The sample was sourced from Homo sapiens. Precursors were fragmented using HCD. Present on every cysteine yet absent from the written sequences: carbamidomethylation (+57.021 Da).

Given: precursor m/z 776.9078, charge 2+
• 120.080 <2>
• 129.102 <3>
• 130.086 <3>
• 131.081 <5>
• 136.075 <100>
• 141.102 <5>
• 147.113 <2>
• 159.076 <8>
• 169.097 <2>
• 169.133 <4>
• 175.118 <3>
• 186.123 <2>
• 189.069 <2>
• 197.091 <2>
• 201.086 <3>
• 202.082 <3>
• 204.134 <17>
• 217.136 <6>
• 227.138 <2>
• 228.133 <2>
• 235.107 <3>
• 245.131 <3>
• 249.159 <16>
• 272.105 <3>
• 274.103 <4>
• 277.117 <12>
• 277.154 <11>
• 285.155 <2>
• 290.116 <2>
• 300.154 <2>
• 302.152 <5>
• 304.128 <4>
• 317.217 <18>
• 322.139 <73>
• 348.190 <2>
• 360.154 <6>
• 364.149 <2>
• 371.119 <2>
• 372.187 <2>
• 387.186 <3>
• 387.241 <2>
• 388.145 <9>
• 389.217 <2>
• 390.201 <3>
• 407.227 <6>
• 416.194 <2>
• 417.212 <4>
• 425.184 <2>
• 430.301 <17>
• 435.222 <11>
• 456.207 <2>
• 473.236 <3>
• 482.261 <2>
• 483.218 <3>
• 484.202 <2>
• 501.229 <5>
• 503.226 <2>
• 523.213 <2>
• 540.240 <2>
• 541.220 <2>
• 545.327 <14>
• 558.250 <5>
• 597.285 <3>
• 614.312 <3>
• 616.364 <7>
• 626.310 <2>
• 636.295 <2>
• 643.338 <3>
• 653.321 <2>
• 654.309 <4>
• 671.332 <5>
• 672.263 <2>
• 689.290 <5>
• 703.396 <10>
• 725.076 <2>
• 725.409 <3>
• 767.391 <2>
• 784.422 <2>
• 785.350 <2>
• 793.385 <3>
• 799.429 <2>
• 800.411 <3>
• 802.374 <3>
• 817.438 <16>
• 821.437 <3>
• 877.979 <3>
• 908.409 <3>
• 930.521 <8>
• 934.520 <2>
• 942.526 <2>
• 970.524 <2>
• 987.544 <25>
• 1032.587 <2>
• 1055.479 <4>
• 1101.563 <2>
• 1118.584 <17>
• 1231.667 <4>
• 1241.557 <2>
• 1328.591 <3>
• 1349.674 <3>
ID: SAYLMGLNSADLLKG
Assignment confidence: 99%
Theoretical neutral mass: 1551.7967 Da
Cleavages seen: 12 of 14
Stretches of unproven order: S1-A2, K14-G15
Fragment matches:
| m/z | ion |
|---|---|
| 131.081 | a(2) |
| 136.075 | immonium Y |
| 159.076 | b(2) |
| 186.123 | y(2)-18 |
| 189.069 | internal-MG |
| 202.082 | internal-NS |
| 204.134 | y(2) |
| 217.136 | internal-LM-28 |
| 228.133 | internal-LN |
| 235.107 | internal-AY |
| 245.131 | internal-LM |
| 249.159 | internal-YL-28 |
| 274.103 | internal-SAD |
| 277.154 | internal-YL |
| 285.155 | internal-GLN |
| 300.154 | internal-ADL |
| 302.152 | internal-LMG |
| 304.128 | b(3)-18 |
| 317.217 | y(3) |
| 322.139 | b(3) |
| 348.190 | internal-AYL |
| 372.187 | internal-GLNS |
| 387.186 | internal-SADL |
| 388.145 | internal-NSAD |
| 407.227 | a(4) |
| 416.194 | internal-MGLN |
| 417.212 | b(4)-18 |
| 430.301 | y(4) |
| 435.222 | b(4) |
| 545.327 | y(5) |
| 616.364 | y(6) |
| 703.396 | y(7) |
| 799.429 | y(8)-18 |
| 800.411 | y(8)-17 |
| 817.438 | y(8) |
| 930.521 | y(9) |
| 970.524 | y(10)-17 |
| 987.544 | y(10) |
| 1101.563 | y(11)-17 |
| 1118.584 | y(11) |
| 1231.667 | y(12) |
| 1349.674 | b(13) |